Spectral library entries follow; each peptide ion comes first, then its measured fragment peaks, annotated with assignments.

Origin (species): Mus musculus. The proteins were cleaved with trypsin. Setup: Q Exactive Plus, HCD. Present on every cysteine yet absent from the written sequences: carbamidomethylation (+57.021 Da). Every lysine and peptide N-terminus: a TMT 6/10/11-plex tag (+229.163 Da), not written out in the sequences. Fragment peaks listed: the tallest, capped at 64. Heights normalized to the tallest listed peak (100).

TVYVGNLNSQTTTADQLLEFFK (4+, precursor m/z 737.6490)
[101.071, 7.3] <Q immonium>
[102.055, 5.4] <E immonium>
[110.071, 15.8]
[120.081, 54.2] <F immonium>
[136.075, 30.0] <Y immonium>
[159.091, 6.2]
[172.071, 7.8] <int GN>
[173.091, 5.7] <int TA>
[175.118, 6.3]
[185.092, 10.0]
[185.164, 4.7]
[187.107, 4.2]
[197.128, 7.3]
[199.180, 4.4]
[202.082, 4.4] <int NS>
[212.102, 5.0]
[215.138, 6.8] <int LE-CO>
[216.097, 5.5] <int SQ>
[226.117, 6.2]
[228.133, 4.8] <int NL>
[230.169, 46.8] <whole tag>
[231.112, 4.3]
[240.133, 4.2]
[242.149, 4.1] <int QL>
[243.133, 8.8] <int LE>
[244.092, 11.2] <int DQ>
[248.180, 17.8]
[249.122, 5.5]
[249.159, 4.8]
[254.112, 4.2]
[315.129, 6.5] <int ADQ>
[327.133, 5.7]
[331.217, 6.6] <b1>
[339.202, 4.4]
[349.116, 6.8]
[376.274, 100.0] <y1>
[430.285, 21.0] <b2>
[433.295, 5.7]
[477.322, 4.8]
[488.785, 5.6]
[489.358, 8.8]
[504.333, 4.2]
[505.317, 5.5]
[523.343, 53.9] <y2>
[546.380, 8.3]
[561.354, 4.1]
[565.353, 4.2] <a3>
[589.322, 4.7]
[593.348, 36.5] <b3>
[670.410, 43.0] <y3>
[675.110, 5.6]
[675.360, 5.1]
[689.345, 4.8]
[692.415, 24.9] <b4>
[692.870, 4.2]
[693.121, 5.1]
[749.437, 15.7] <b5>
[781.443, 4.4] <y4-H2O>
[799.451, 29.6] <y4>
[863.479, 35.5] <b6>
[912.536, 12.0] <y5>
[943.513, 6.0]
[976.563, 13.2] <b7>
[1090.606, 7.8] <b8>
How sure: 99%

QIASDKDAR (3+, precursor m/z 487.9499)
[102.055, 5.5]
[110.071, 12.4]
[112.087, 5.5] <R-NH3 immonium>
[114.066, 3.5]
[115.086, 3.6]
[116.016, 5.3]
[116.070, 5.3]
[120.080, 15.3]
[133.042, 9.2]
[158.092, 8.1] <y1-NH3>
[173.148, 3.8]
[175.118, 37.9] <y1>
[175.155, 3.0]
[176.159, 4.7]
[188.159, 5.5]
[191.092, 3.4]
[227.628, 2.9]
[229.128, 7.6] <y2-NH3>
[229.166, 3.1]
[230.169, 57.8] <whole tag>
[230.640, 3.5]
[242.133, 5.9]
[246.155, 100.0] <y2>
[247.195, 4.5]
[248.179, 4.1]
[252.144, 3.2]
[260.143, 49.9]
[261.664, 5.2]
[330.232, 10.5] <a1>
[358.227, 49.1] <b1>
[359.721, 3.6] <y4^2+>
[376.274, 5.3]
[383.213, 6.3]
[401.264, 4.5]
[410.269, 5.0]
[454.251, 10.7]
[458.277, 3.6]
[458.777, 10.0]
[471.311, 7.0] <b2>
[473.290, 6.6] <int DK>
[477.300, 4.7]
[505.294, 17.5]
[522.322, 4.0]
[525.287, 12.2]
[542.347, 4.2] <b3>
[547.338, 10.1]
[552.810, 3.1] <y8^2+>
[572.853, 3.6]
[574.315, 5.1]
[608.848, 46.7] <b7^2+>
[636.316, 4.0]
[645.351, 3.0]
[652.361, 4.4]
[652.859, 8.4]
[653.363, 8.5]
[653.860, 11.0]
[665.325, 6.1]
[694.401, 3.6]
[744.406, 6.7] <b5>
[794.362, 3.0]
[859.460, 3.0]
[1059.563, 3.8]
[1060.553, 3.2]
[1061.572, 4.2]
How sure: 99%